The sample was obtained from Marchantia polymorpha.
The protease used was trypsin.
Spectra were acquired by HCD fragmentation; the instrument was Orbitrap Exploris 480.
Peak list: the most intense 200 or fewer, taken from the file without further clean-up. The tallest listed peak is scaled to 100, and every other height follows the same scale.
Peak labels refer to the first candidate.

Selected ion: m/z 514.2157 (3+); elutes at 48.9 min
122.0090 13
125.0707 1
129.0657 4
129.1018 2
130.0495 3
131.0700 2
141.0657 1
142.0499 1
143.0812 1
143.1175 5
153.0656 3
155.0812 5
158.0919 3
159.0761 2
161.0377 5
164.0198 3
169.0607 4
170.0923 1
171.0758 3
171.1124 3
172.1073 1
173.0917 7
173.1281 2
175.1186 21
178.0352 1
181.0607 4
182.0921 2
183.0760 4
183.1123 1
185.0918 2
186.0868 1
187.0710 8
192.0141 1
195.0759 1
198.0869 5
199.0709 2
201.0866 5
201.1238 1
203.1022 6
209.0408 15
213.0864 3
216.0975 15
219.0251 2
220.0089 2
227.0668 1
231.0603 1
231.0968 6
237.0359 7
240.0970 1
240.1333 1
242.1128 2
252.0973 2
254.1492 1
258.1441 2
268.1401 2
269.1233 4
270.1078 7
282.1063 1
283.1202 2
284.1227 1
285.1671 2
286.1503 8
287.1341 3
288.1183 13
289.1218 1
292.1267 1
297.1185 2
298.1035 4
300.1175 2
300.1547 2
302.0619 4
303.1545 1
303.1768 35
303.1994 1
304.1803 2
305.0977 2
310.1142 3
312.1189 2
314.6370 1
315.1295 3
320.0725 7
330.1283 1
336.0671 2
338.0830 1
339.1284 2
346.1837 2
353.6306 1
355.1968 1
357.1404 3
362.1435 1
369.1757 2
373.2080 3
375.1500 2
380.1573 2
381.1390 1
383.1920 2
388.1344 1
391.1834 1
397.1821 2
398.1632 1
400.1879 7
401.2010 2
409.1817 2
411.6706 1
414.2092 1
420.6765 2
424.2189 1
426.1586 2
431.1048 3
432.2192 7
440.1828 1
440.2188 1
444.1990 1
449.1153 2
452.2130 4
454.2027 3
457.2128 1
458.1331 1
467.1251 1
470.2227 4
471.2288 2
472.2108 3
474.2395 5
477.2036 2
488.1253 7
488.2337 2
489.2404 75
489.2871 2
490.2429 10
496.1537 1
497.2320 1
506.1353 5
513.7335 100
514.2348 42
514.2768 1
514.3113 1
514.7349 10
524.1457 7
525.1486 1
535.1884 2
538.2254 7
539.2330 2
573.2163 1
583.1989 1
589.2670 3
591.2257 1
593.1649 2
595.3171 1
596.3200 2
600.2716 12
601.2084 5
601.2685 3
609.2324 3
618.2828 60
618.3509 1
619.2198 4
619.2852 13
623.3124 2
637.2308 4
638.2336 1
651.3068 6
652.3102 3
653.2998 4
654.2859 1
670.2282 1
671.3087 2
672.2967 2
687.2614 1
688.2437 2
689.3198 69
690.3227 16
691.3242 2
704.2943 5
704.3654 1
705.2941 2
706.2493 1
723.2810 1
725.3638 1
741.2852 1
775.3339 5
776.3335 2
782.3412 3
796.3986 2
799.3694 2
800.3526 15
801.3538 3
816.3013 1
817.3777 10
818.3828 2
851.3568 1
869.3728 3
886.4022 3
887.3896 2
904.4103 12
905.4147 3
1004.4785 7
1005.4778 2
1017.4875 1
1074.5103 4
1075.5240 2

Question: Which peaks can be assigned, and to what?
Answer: 175.1186: y1 +R, 303.1768: y2 +Q, 432.2192: y3 +E, 489.2404: y4 +G, 618.2828: y5 +E, 689.3198: y6 +A, 817.3777: y7 +Q, 904.4103: y8 +S, 1017.4875: y9 +L, 1074.5103: y10 +G, 237.0359: b2 +C(mmts)S, 338.0830: b3 +T, 467.1251: b4 +E, 524.1457: b5 +G, 637.2308: b6 +L, 158.0919: y1-NH3, 285.1671: y2-H2O, 286.1503: y2-NH3, 414.2092: y3-H2O, 471.2288: y4-H2O, 472.2108: y4-NH3, 600.2716: y5-H2O, 671.3087: y6-H2O, 672.2967: y6-NH3, 799.3694: y7-H2O, 800.3526: y7-NH3, 400.1879: y7-H2O(2+), 886.4022: y8-H2O, 887.3896: y8-NH3, 444.1990: y8-NH3(2+), 219.0251: b2-H2O, 320.0725: b3-H2O, 449.1153: b4-H2O, 506.1353: b5-H2O, 619.2198: b6-H2O, 706.2493: b7-H2O, 122.0090: a1, 209.0408: a2, 496.1537: a5, 609.2324: a6, 143.1175: internal GL-CO, 159.0761: internal EG-CO, 169.0607: internal EG-H2O, 171.1124: internal GL, 173.0917: internal AE-CO, 173.1281: internal LS-CO, 183.0760: internal AE-H2O, 183.1123: internal LS-H2O, 187.0710: internal EG, 198.0869: internal SQ-H2O, 201.0866: internal AE, 201.1238: internal LS, 203.1022: internal TE-CO, 213.0864: internal TE-H2O, 216.0975: internal SQ, 231.0968: internal TE, 240.1333: internal GLS-H2O, 258.1441: internal GLS, 269.1233: internal SQA-H2O, 270.1078: internal TEG-H2O, 287.1341: internal SQA, 288.1183: internal TEG, 297.1185: internal GEQ-H2O, 300.1547: internal EGL, 315.1295: internal GEQ, 375.1500: internal STEG, 401.2010: internal TEGL, 289.1218: internal TEG M+1, 304.1803: y2 M+1, 490.2429: y4 M+1, 525.1486: b5 M+1, 619.2852: y5 M+1, 638.2336: b6 M+1, 690.3227: y6 M+1, 691.3242: y6 M+2, 801.3538: y7-NH3 M+1, 818.3828: y7 M+1, 905.4147: y8 M+1

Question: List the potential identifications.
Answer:
- C(mmts)STEGLSQAEGEQR - 99%

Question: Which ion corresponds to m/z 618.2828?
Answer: For m/z 618.2828, the assignment is y5: the last 5 residues (EGEQR), charge 1+.

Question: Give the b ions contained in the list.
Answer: b2, b3, b4, b5 and b6.

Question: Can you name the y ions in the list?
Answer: y1, y2, y3, y4, y5, y6, y7, y8, y9 and y10.